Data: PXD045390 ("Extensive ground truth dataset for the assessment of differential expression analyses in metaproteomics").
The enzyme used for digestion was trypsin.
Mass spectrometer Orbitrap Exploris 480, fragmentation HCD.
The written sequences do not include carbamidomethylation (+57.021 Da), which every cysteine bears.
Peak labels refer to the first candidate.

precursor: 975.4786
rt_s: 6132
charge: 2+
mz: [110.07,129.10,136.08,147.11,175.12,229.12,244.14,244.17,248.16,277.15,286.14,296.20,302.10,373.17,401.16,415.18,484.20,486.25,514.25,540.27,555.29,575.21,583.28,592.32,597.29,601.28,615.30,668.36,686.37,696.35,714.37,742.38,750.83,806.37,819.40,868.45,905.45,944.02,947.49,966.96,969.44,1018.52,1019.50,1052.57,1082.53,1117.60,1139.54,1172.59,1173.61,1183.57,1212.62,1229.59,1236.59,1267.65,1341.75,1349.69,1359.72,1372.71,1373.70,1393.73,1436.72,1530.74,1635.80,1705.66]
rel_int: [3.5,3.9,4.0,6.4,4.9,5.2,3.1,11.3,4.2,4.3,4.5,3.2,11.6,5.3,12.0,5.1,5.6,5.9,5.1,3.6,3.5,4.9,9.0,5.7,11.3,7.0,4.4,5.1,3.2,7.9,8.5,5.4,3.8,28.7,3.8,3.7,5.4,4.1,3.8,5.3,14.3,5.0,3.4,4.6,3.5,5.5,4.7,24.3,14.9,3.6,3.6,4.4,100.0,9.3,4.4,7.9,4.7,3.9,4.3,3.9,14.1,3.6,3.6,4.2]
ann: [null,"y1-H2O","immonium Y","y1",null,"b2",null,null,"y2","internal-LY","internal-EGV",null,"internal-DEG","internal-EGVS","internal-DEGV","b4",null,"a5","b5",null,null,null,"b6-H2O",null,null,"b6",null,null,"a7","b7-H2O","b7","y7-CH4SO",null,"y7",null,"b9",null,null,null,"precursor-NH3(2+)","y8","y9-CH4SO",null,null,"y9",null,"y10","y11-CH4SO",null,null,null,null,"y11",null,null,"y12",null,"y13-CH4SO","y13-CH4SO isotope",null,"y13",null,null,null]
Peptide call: IDEGVSLPGLYPM(ox)NAETK 0.99
Elemental formula: C85H136N20O30S | Bond coverage: 11 of 17 | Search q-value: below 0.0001 | Neutral mass: 1948.943 Da | Order not fixed by the main ion series: I1-D2, E3-G4, P12-E16